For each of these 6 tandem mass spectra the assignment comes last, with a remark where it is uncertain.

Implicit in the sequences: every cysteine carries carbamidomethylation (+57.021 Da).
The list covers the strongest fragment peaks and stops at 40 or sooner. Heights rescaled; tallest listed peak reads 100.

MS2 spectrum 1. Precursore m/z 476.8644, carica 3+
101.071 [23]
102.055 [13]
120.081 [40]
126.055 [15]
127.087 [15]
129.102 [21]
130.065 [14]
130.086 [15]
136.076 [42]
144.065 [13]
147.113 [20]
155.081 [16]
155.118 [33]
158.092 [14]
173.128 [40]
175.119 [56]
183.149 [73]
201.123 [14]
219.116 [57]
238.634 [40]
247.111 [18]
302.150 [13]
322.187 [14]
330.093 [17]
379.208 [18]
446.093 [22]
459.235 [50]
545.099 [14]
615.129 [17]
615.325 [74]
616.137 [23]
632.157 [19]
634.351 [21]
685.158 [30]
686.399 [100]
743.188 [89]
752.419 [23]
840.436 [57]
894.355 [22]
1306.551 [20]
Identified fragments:
mz,ion
101.071,immonium Q
120.081,immonium F
127.087,internal PG-CO
155.081,internal PG
158.092,y1-NH3
175.119,y1
219.116,a2
238.634,y4 2+
247.111,b2
302.150,internal PGF
322.187,y2
379.208,y3
459.235,y4-NH3
615.129,b5
686.399,y6
743.188,b6
Top hit: M[Oxidation]VEDAQPIPGFR + an iron(III) ion in place of three protons (+52.911 Da) (site open)
Match probability: 0.90
Runners-up: nothing close
Observed mass: 1427.571 Da

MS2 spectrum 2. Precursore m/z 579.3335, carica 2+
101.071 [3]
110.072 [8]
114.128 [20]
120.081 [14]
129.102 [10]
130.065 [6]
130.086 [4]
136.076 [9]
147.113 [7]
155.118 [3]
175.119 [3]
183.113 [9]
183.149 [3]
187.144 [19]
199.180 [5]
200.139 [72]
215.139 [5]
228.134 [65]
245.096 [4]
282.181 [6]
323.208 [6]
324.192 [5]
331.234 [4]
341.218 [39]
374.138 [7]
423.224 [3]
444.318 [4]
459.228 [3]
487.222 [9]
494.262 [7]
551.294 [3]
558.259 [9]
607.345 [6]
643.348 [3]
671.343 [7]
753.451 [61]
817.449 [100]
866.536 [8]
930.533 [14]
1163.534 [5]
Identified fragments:
mz,ion
129.102,y1-H2O
130.086,y1-NH3
147.113,y1
200.139,a2
228.134,b2
245.096,internal PM[Oxidation]
323.208,b3-H2O
324.192,b3-NH3
331.234,y3
341.218,b3
374.138,internal PM[Oxidation]E
444.318,y4
487.222,internal IPM[Oxidation]E
558.259,internal PM[Oxidation]EIA
671.343,internal PM[Oxidation]EIAL
753.451,y7-CH4SO
817.449,y7
866.536,y8-CH4SO
930.533,y8
Top hit: NLIPM[Oxidation]EIALK
Match probability: 0.95
Runners-up: nothing close
Chemical formula: C52H92N12O15S | Intensity explained: 75% | Observed mass: 1156.652 Da

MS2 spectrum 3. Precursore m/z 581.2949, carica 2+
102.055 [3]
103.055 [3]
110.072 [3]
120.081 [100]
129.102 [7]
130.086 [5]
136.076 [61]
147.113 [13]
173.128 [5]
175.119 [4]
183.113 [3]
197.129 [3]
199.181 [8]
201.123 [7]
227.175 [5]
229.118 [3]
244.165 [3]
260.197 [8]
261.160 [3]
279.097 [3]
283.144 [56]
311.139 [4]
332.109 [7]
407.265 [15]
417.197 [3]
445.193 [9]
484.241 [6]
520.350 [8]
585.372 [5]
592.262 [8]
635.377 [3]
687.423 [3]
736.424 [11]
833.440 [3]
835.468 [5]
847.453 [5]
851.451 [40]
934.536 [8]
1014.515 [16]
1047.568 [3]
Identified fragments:
mz,ion
120.081,immonium F
129.102,y1-H2O
130.086,y1-NH3
136.076,immonium Y
147.113,y1
201.123,internal DI-CO
229.118,internal DI
260.197,y2
261.160,internal IF
279.097,internal YD
283.144,a2
311.139,b2
332.109,internal DTD
407.265,y3
445.193,internal DTDI
520.350,y4
635.377,y5
736.424,y6
833.440,y7-H2O
851.451,y7
1014.515,y8
Top hit: FYDTDIFLK
Match probability: 0.99
Runners-up: nothing close
Chemical formula: C57H80N10O16 | Intensity explained: 82% | Observed mass: 1160.575 Da

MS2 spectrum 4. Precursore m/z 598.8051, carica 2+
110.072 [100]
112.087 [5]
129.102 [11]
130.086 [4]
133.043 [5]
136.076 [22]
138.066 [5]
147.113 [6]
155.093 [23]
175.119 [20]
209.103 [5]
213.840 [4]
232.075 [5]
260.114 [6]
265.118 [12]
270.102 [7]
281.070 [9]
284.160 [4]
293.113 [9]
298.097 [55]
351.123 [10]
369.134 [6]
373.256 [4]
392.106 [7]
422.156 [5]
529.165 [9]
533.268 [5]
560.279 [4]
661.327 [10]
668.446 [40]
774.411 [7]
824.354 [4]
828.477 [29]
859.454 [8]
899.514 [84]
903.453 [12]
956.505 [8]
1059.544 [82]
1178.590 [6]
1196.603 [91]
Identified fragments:
mz,ion
110.072,immonium H
112.087,immonium R-NH3
133.043,immonium C(cam)
175.119,y1
232.075,internal CA
270.102,a2
298.097,b2
351.123,b3-H2O
369.134,b3
373.256,y3
392.106,internal CAC
529.165,b4
668.446,y6
824.354,b7
828.477,y7
899.514,y8
1059.544,y9
1196.603,parent
Top hit: HCACPVVVVR
Match probability: 0.75
Runners-up: nothing close
Observed mass: 1195.596 Da

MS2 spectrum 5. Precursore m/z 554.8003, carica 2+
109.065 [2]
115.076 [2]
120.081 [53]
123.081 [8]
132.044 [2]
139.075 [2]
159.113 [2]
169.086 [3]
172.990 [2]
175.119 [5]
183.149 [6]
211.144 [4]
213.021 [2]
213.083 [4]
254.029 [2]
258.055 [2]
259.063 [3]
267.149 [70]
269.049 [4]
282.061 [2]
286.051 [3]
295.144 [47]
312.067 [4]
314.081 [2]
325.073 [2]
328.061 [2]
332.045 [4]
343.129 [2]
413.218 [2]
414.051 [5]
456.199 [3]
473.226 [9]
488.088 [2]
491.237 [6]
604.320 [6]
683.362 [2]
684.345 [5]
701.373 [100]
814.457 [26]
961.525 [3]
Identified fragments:
mz,ion
120.081,immonium F
175.119,y1
183.149,internal LP-CO
211.144,internal LP
267.149,a2
295.144,b2
413.218,internal PLW[Oxidation]
473.226,y3-H2O
491.237,y3
604.320,y4
684.345,y5-NH3
701.373,y5
814.457,y6
961.525,y7
Top hit: FFLPLW[Oxidation]NR
Match probability: 0.75
Runners-up: nothing close
Observed mass: 1107.586 Da

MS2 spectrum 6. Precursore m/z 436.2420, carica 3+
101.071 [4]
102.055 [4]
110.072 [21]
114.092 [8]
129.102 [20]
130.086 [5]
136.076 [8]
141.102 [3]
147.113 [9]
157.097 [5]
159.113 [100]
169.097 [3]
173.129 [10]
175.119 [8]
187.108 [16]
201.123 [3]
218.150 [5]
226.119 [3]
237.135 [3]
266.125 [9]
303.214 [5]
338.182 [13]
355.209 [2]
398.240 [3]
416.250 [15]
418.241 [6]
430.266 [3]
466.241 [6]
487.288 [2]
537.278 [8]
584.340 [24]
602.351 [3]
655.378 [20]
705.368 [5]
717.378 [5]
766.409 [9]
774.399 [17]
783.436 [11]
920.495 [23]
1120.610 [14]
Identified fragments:
mz,ion
101.071,immonium Q
110.072,immonium H
129.102,y1-H2O
130.086,y1-NH3
147.113,y1
159.113,a2
169.097,b2-H2O
187.108,b2
201.123,y2-NH3
218.150,y2
237.135,internal VH
266.125,internal HQ
338.182,internal TVH
398.240,y4-H2O
416.250,y4
466.241,internal TVHQ
487.288,y5
584.340,y6
655.378,y7
705.368,b7-H2O
766.409,y8-NH3
783.436,y8
920.495,y9
1120.610,y11
Top hit: SVTVHQAPAPTAK
Match probability: 0.99
Runners-up: nothing close
Chemical formula: C57H95N17O18 | Intensity explained: 78% | Observed mass: 1305.704 Da

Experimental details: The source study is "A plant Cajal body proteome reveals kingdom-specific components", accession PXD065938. Species: Nicotiana benthamiana. The sample was digested using trypsin. Where isotope peaks gave a fragment's charge, it was converted to its singly charged m/z.